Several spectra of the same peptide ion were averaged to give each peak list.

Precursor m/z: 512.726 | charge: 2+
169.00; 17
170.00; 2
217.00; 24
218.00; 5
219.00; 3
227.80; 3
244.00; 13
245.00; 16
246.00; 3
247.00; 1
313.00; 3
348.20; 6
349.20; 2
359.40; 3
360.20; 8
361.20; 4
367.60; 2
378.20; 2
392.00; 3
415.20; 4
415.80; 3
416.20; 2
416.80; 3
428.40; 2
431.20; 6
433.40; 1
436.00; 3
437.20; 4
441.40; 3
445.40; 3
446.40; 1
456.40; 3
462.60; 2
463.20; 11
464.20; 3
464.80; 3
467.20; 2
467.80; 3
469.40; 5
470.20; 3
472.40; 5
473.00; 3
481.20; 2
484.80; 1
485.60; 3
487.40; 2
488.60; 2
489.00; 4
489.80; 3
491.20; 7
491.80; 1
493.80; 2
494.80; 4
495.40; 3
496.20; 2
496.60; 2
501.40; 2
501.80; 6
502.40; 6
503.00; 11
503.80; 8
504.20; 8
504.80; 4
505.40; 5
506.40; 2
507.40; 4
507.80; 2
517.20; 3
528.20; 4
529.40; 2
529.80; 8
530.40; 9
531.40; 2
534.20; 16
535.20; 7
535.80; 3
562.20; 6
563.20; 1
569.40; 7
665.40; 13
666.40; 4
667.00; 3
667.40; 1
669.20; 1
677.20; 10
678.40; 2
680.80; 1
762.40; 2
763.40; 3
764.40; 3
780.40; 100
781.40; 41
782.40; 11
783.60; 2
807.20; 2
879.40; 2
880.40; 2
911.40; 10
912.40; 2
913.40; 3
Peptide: IMDMADSNK
Probability correct: 99%
Intensity explained: 51%; Bond coverage: 7 of 8
Peak labels: {"y3": 348.20, "y4": 463.20, "y5": 534.20, "y6": 665.40, "y7": 780.40, "y8": 911.40, "b2": 245.00, "b3": 360.20, "b4": 491.20, "b5": 562.20, "b6": 677.20, "b7": 764.40, "y5-NH3": 517.20, "y7-H2O": 762.40, "a2": 217.00, "y4 iso1": 464.20, "y5 iso1": 535.20, "b5 iso1": 563.20, "y6 iso1": 666.40, "y7 iso1": 781.40, "y8 iso1": 912.40}

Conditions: The biological source of the sample is Danio rerio. Ions fragmented via CID. MS2 resolution: low (0.5 m/z tolerance).